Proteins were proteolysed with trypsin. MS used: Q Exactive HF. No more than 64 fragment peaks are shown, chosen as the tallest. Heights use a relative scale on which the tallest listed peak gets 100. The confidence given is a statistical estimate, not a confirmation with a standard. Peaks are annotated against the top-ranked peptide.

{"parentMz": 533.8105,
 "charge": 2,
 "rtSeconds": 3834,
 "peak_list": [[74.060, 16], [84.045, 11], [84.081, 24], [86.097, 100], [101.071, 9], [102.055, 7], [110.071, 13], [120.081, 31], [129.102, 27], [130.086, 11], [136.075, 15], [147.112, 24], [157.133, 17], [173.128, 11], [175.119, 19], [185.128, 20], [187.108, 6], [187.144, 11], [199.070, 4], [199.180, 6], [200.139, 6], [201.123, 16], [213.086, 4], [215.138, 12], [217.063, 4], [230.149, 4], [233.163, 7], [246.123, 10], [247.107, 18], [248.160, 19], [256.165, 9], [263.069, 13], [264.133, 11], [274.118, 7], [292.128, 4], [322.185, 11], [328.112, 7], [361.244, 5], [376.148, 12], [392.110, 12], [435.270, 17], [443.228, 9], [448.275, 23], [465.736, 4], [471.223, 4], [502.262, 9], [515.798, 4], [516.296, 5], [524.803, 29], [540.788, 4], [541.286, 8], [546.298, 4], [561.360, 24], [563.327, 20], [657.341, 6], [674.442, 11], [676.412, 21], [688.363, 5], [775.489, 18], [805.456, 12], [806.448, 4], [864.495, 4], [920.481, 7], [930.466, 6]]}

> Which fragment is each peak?
147.112 -> y1, 248.160 -> y2, 361.244 -> y3, 448.275 -> y4, 561.360 -> y5, 674.442 -> y6, 775.489 -> y7, 292.128 -> b2, 129.102 -> y1-H2O, 130.086 -> y1-NH3, 230.149 -> y2-H2O, 274.118 -> b2-H2O, 376.148 -> b3-NH3, 688.363 -> b6-H2O, 101.071 -> a1, 264.133 -> a2, 524.803 -> p-H2O(2+), 74.060 -> imm(T), 84.045 -> imm(Q-NH3), 84.081 -> imm(K-NH3), 86.097 -> imm(L/I), 136.075 -> imm(Y)

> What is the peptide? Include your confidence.
QYTLLSLTK (prob. 99%)
Further peaks fit a co-eluting peptide: M(+15.99)DELQLFR [z=2] - 175.119 -> y1, 263.069 -> b2, 322.185 -> y2, 392.110 -> b3, 435.270 -> y3, 563.327 -> y4, 676.412 -> y5, 805.456 -> y6, 920.481 -> y7